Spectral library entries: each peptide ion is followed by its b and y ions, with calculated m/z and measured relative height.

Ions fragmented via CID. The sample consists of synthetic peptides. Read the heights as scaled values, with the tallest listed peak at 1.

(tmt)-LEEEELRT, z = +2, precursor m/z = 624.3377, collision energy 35
(276.167, 0.03) [y2],
(343.254, 0.10) [b1],
(389.251, 0.23) [y3],
(453.214, 0.02) [y7++],
(472.297, 0.34) [b2],
(518.293, 0.81) [y4],
(564.809, 0.06) [b7++],
(601.339, 0.46) [b3],
(647.336, 0.16) [y5],
(730.382, 1.00) [b4],
(776.378, 0.18) [y6],
(859.425, 0.43) [b5],
(905.421, 0.20) [y7]

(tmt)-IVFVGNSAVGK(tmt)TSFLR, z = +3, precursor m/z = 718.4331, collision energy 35
(288.203, 0.02) [y2],
(343.254, 0.22) [b1],
(435.271, 0.02) [y3],
(442.323, 0.21) [b2],
(490.808, 0.02) [y6++],
(519.319, 0.08) [y7++],
(522.303, 0.04) [y4],
(568.853, 0.06) [y8++],
(589.391, 0.31) [b3],
(604.372, 0.08) [y9++],
(623.351, 0.09) [y5],
(647.888, 0.09) [y10++],
(688.460, 0.27) [b4],
(704.909, 0.11) [y11++],
(733.420, 0.25) [y12++],
(745.481, 0.11) [b5],
(765.974, 0.14) [b11++],
(782.954, 0.23) [y13++],
(816.498, 0.08) [b12++],
(856.488, 0.52) [y14++],
(859.524, 0.11) [b6],
(906.022, 1.00) [y15++],
(933.548, 0.15) [b14++],
(946.556, 0.06) [b7],
(980.609, 0.05) [y6],
(990.090, 0.40) [b15++],
(1017.593, 0.07) [b8],
(1037.630, 0.17) [y7],
(1116.661, 0.04) [b9],
(1136.699, 0.07) [y8],
(1173.683, 0.01) [b10],
(1207.736, 0.03) [y9],
(1294.768, 0.02) [y10],
(1408.811, 0.02) [y11],
(1465.832, 0.05) [y12]

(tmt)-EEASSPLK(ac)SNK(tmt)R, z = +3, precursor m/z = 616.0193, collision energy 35
(175.119, 0.03) [y1],
(266.692, 0.04) [y2++],
(359.213, 0.30) [b1],
(452.282, 0.10) [y5++],
(488.255, 0.39) [b2],
(508.824, 0.05) [y6++],
(532.377, 0.05) [y2],
(557.351, 0.39) [y7++],
(559.292, 0.25) [b3],
(600.867, 0.26) [y8++],
(644.383, 0.29) [y9++],
(646.325, 0.20) [b4],
(657.841, 0.03) [b10++],
(679.901, 0.58) [y10++],
(733.452, 0.61) [y4],
(744.423, 0.86) [y11++],
(830.409, 0.08) [b6],
(836.470, 1.00) [b11++],
(903.557, 0.14) [y5],
(943.493, 0.21) [b7],
(1016.641, 0.02) [y6],
(1113.599, 0.16) [b8],
(1200.631, 0.04) [b9],
(1287.758, 0.03) [y9],
(1314.674, 0.02) [b10]

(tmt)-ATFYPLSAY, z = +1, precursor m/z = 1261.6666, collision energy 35
(402.255, 0.06) [b2],
(549.323, 0.31) [b3],
(550.287, 0.07) [y5],
(712.387, 1.00) [b4],
(713.350, 0.08) [y6],
(809.440, 0.06) [b5],
(922.524, 0.30) [b6],
(1009.556, 0.39) [b7],
(1080.593, 0.57) [b8]

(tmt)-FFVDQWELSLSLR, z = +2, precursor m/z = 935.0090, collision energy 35
(344.721, 0.04) [y6++],
(375.235, 0.11) [y3],
(377.239, 0.19) [b1],
(488.319, 0.04) [y4],
(524.307, 0.22) [b2],
(575.351, 0.08) [y5],
(623.375, 0.12) [b3],
(623.825, 0.05) [y10++],
(673.359, 0.01) [y11++],
(688.435, 0.30) [y6],
(738.402, 1.00) [b4],
(746.893, 0.06) [y12++],
(817.478, 0.11) [y7],
(866.461, 0.27) [b5],
(1003.557, 0.13) [y8],
(1052.540, 0.09) [b6],
(1131.616, 0.74) [y9],
(1181.583, 0.26) [b7],
(1246.643, 0.25) [y10],
(1294.667, 0.05) [b8],
(1345.711, 0.12) [y11],
(1381.699, 0.06) [b9],
(1492.779, 0.24) [y12],
(1494.783, 0.10) [b10],
(1581.815, 0.02) [b11],
(1694.899, 0.05) [b12]

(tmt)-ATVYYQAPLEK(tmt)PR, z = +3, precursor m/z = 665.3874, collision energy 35
(272.172, 0.12) [y2],
(301.207, 0.13) [b1],
(315.218, 0.26) [y3++],
(379.740, 0.02) [y4++],
(402.255, 0.16) [b2],
(436.282, 0.01) [y5++],
(484.808, 1.00) [y6++],
(501.323, 0.79) [b3],
(520.327, 0.37) [y7++],
(584.356, 0.15) [y8++],
(629.430, 0.15) [y3],
(747.419, 0.22) [y10++],
(758.472, 0.12) [y4],
(796.954, 0.16) [y11++],
(827.450, 0.38) [b5],
(847.477, 0.47) [y12++],
(861.995, 0.60) [b11++],
(871.556, 0.12) [y5],
(910.522, 0.31) [b12++],
(955.509, 0.33) [b6],
(968.609, 1.00) [y6],
(1026.546, 0.38) [b7],
(1039.646, 0.27) [y7],
(1167.705, 0.08) [y8],
(1330.768, 0.04) [y9],
(1365.725, 0.11) [b10],
(1493.831, 0.03) [y10]

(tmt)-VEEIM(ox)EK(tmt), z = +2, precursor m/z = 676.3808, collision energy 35
(329.239, 0.35) [b1],
(376.276, 1.00) [y1],
(447.744, 0.04) [y5++],
(458.281, 0.63) [b2],
(505.318, 0.53) [y2],
(512.265, 0.04) [y6++],
(587.324, 0.86) [b3],
(652.354, 0.65) [y3],
(700.408, 0.45) [b4],
(765.438, 0.43) [y4],
(847.443, 0.22) [b5],
(894.480, 0.43) [y5],
(976.486, 0.33) [b6],
(1023.523, 0.61) [y6]

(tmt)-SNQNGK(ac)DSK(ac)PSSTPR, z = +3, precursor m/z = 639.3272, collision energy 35
(187.113, 0.02) [y3++],
(230.629, 0.11) [y4++],
(272.172, 0.20) [y2],
(317.202, 0.02) [b1],
(322.672, 0.36) [y6++],
(373.219, 0.18) [y3],
(407.725, 0.09) [y7++],
(431.245, 0.05) [b2],
(450.740, 0.10) [b6++],
(451.241, 0.19) [y8++],
(460.251, 0.12) [y4],
(508.754, 0.20) [y9++],
(547.283, 0.22) [y5],
(551.770, 0.21) [b8++],
(559.304, 0.14) [b3],
(593.807, 0.23) [y10++],
(622.318, 1.00) [y11++],
(644.336, 0.51) [y6],
(673.347, 0.09) [b4],
(679.339, 0.05) [y12++],
(685.349, 0.04) [b10++],
(728.865, 0.08) [b11++],
(730.368, 0.10) [b5],
(743.368, 0.04) [y13++],
(772.381, 0.10) [b12++],
(800.390, 0.07) [y14++],
(814.442, 0.20) [y7],
(822.905, 0.06) [b13++],
(871.431, 0.23) [b14++],
(900.474, 0.13) [b6],
(901.474, 0.13) [y8],
(1015.501, 0.22) [b7],
(1016.501, 0.22) [y9],
(1102.533, 0.14) [b8],
(1272.638, 0.14) [b9]